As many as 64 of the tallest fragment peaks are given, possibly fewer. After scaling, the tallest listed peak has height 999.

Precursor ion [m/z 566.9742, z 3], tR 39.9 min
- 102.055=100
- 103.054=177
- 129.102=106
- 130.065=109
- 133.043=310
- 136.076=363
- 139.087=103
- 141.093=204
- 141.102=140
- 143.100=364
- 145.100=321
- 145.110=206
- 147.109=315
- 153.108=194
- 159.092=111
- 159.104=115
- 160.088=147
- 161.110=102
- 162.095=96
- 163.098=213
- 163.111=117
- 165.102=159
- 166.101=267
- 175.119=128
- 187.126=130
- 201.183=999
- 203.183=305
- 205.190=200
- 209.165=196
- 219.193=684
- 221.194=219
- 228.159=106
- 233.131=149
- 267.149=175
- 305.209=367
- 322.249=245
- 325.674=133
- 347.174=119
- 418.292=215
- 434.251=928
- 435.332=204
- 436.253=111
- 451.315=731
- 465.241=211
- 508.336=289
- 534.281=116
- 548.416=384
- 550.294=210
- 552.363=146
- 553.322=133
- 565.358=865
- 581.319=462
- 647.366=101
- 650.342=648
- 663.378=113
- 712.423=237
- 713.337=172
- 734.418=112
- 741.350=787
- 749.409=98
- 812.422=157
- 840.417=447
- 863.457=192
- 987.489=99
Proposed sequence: [iTRAQ8plex]-EFC[Carbamidomethyl]VFFGGK[iTRAQ8plex] (prob. 0.99)
PTMs: an iTRAQ 8-plex tag on the N-terminus, carbamidomethylation on C3 and an iTRAQ 8-plex tag on K9 | Molecular formula: C66[13C]14H119N17[15N]2O19S | Monoisotopic mass: 1697.9061 Da | Bond coverage: 8 of 8 | Source protein: NADH dehydrogenase subunit 5 (ndhF3, B0JV00) | Measured neutral mass: 1697.901 Da
Annotated peaks:
- 434.251: b1
- 565.358: y3
- 741.350: b3
- 451.315: y1
- 581.319: b2
- 840.417: b4
- 305.209: cleaved tag
- 133.043: C(cam) immonium
- 508.336: y2
- 712.423: y4
- 812.422: a4
- 553.322: a2
- 102.055: E immonium
- 987.489: b5

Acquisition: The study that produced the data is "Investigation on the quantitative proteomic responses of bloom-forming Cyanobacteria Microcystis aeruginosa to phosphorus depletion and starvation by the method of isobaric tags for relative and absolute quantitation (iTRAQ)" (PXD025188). The specimen is from Microcystis aeruginosa. Sample conditions: strain: FACHB-905; material: cells; medium: BG-11 with varied phosphorus; time: 7 days; mixed conditions: phosphorus 5.4 mg/L (2 replicates), 0.054 mg/L (3 replicates), 0 mg/L (3 replicates); fraction: SCX fraction 7. The protease here was trypsin. Fragmentation: HCD; instrument: Q Exactive HF.